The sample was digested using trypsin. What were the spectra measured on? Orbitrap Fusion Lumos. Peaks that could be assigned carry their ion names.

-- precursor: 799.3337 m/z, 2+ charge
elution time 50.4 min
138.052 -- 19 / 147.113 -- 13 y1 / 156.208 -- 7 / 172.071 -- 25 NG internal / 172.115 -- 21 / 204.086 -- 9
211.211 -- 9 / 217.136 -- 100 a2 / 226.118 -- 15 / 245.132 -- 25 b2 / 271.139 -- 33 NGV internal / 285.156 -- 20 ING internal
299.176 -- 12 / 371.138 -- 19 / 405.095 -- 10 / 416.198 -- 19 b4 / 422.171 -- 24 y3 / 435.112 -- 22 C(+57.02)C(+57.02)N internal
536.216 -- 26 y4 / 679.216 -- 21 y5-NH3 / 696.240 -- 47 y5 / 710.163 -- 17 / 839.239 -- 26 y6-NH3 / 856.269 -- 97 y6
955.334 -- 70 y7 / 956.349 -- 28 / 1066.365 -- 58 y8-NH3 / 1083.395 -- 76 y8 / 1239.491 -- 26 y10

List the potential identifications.
1. MINGVQVC(+57.02)C(+57.02)NC(+57.02)DK (confidence 0.99)